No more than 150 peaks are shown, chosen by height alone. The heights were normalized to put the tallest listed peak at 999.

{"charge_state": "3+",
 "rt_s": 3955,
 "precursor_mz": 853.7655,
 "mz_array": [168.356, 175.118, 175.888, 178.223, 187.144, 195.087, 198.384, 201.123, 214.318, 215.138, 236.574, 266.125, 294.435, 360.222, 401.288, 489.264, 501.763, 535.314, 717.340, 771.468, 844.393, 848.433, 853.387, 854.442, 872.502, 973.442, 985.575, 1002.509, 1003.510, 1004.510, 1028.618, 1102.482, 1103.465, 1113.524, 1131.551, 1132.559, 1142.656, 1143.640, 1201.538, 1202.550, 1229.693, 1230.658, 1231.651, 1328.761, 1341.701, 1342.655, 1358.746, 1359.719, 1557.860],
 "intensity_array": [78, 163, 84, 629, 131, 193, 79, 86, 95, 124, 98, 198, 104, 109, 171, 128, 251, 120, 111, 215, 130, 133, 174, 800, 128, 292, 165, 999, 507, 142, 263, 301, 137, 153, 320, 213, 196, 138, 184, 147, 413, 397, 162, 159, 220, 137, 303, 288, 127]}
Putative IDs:
1. GHAYSVTGAEEVESNGSLQK[+114.0429]LIR, 99%
Modified residues: a diglycine remnant of ubiquitin on K20
Formula: C108H175N33O39
Monoisotopic mass: 2558.2725 Da
Precursor error: +0.9 ppm
Bonds covered: 12 of 22
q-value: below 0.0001
Protein match: Calpain-2 catalytic subunit (CAPN2, P17655)
Protein's organism: Homo sapiens
Observed mass: 2558.275 Da
Stretches of unproven order: G1-H2, Y4-A9, G16-L18, Q19-K20
Interpreted peaks: 1229.693 y10; 1358.746 y11; 1102.482 b11; 973.442 b10; 1028.618 y8; 1341.701 y11-17; 771.468 y5; 266.125 b3; 1142.656 y9; 195.087 b2; 1201.538 b12; 401.288 y3; 175.118 y1; 1202.550 b12 M+1; 844.393 b9

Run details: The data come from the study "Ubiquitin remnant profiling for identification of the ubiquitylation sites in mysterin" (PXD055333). Sample origin: Homo sapiens. Recorded for this sample: strain: HEK293T; material: cells; genotype: mysterin wild type overexpression; extract: K-ε-GG ubiquitin remnant peptide enrichment. Digest: trypsin. The instrument was Orbitrap Fusion Lumos, and the fragmentation method was HCD.